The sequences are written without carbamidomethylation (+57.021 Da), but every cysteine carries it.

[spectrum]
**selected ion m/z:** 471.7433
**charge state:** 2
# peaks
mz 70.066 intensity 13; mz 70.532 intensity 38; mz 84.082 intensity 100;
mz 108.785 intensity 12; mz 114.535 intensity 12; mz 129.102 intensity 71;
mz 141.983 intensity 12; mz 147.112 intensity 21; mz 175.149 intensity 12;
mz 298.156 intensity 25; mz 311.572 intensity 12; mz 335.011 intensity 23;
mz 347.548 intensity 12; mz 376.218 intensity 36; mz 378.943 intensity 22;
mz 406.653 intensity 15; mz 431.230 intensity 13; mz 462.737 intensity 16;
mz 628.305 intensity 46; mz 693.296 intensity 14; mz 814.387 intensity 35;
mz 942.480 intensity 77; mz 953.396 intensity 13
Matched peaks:
- 84.082: immonium K-NH3
- 129.102: y1-H2O
- 147.112: y1
- 298.156: b2-NH3
- 376.218: y4
- 462.737: precursor-H2O(2+)
- 628.305: y6
- 814.387: y7
- 942.480: precursor
Putative peptide: KWHDAGTK (0.98)
Mods: none
Mass error: +0.1 ppm
Matched intensity: 66%
Backbone bonds with an ion: 4 of 7
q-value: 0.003

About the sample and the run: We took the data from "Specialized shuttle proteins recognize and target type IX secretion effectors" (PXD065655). Sampled organism(s): Flavobacterium johnsoniae. Experimental condition: strain: CJ1827 (streptomycin-resistant derivative of ATCC 17061); material: cell lysate; medium: Casitone Yeast Extract (CYE); extract: anti-GFP co-immunoprecipitation after DSSO cross-linking. Digestion: trypsin. Recorded on Q Exactive Plus. The peak lists were processed by MaxQuant, which moves fragments of known charge to their 1+ m/z.